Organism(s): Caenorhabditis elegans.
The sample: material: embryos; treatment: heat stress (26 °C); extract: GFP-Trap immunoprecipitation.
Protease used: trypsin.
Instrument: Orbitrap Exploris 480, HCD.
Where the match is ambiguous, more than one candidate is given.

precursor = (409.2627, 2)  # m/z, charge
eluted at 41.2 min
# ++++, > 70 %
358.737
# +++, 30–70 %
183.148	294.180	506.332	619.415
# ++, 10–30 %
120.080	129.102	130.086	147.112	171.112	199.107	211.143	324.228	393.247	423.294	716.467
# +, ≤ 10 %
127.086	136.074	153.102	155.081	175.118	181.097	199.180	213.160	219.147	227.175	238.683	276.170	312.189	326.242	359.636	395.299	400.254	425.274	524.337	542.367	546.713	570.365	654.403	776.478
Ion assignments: [(147.112, "y1 +K"), (294.180, "y2 +F"), (393.247, "y3 +V"), (506.332, "y4 +I"), (619.415, "y5 +I"), (716.467, "y6 +P"), (358.737, "y6^2"), (199.107, "b2 +TP"), (312.189, "b3 +I"), (425.274, "b4 +I"), (524.337, "b5 +V"), (129.102, "y1-H2O"), (130.086, "y1-NH3"), (276.170, "y2-H2O"), (181.097, "b2-H2O"), (171.112, "a2"), (400.254, "prec-H2O^2"), (183.148, "internal PI-CO"), (199.180, "internal II-CO"), (211.143, "internal PI"), (213.160, "internal IV"), (227.175, "internal II"), (324.228, "internal PII"), (326.242, "internal IIV"), (423.294, "internal PIIV"), (570.365, "internal PIIVF"), (120.080, "immonium F")]
What it could be:
  TPIIVFK [very strong]
Chemical formula: C41H68N8O9
Theoretical neutral mass: 816.5109 Da
Backbone bonds with an ion: 6 of 6
Observed mass: 816.511 Da